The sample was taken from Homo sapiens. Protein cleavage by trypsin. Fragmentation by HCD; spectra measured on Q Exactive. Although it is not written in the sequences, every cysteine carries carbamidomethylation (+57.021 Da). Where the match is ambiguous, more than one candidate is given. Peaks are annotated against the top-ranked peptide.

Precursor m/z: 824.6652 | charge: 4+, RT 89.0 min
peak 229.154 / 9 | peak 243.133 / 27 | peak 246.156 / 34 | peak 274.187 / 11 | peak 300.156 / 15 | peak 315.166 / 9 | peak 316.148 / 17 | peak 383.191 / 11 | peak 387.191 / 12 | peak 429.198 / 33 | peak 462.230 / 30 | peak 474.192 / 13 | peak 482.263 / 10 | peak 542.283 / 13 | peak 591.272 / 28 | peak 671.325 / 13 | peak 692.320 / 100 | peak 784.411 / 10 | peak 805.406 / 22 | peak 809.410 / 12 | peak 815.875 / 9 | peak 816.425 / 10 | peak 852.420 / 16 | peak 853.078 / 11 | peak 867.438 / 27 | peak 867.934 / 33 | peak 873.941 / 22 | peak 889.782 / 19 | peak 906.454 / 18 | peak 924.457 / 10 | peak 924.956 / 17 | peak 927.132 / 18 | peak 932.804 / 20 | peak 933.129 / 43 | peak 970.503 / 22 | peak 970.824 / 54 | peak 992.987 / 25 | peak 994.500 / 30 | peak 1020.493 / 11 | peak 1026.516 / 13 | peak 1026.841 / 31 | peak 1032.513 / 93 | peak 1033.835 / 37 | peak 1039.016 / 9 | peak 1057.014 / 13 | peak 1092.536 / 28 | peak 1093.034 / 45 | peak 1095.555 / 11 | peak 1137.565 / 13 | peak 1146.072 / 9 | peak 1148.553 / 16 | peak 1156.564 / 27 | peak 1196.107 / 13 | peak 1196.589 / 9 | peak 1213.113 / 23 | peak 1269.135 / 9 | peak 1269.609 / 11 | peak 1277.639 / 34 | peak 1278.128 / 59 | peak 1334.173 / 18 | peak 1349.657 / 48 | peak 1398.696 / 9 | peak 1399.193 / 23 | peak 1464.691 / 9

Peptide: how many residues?
29 residues in total.

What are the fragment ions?
| m/z | ion |
|---|---|
| 692.32 | y6+ |
| 1032.51 | y27+++ |
| 1349.66 | y12+ |
| 1093.03 | y19++ 13C |
| 1277.64 | y22++ |
| 246.16 | y2+ |
| 429.20 | N(deam)ALE internal |
| 867.93 | y15++ 13C |
| 462.23 | y4+ |
| 591.27 | y5+ |
| 1092.54 | y19++ |
| 1156.56 | y20++ |
| 867.44 | y15++ |
| 243.13 | LE internal |
| 992.99 | y17++ |
| 1213.11 | y21++ |
| 1399.19 | y24++ 13C |
| 805.41 | y7+ |
| 970.50 | y25+++ |
| 932.80 | y24+++ |
| 889.78 | y23+++ |
| 1334.17 | y23++ |
| 906.45 | y8+ |
| 924.96 | y16++ 13C |
| 316.15 | b3+ |
| 300.16 | N(deam)AL internal |
| 1057.01 | y18++ |
| 387.19 | b4+ |
| 1020.49 | y9+ |
| 1095.56 | b10-NH3+ |
| 924.46 | y16++ |
| 482.26 | b5-H2O+ |
| 1398.70 | y24++ |
| 1464.69 | y13+ |

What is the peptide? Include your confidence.
TVN(deam)ALEIELQAQHNLRDSLENTLTESEAR
Confidence: probable

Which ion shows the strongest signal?
The peak at m/z 692.320 belongs to y6+, i.e. the last 6 residues (TESEAR), charge 1+.

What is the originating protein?
Keratin, type I cuticular Ha1 (KRT31, Q15323), residues 278 to 306 (not unique: other genes encoding it, 1).

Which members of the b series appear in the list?
b3 and b4.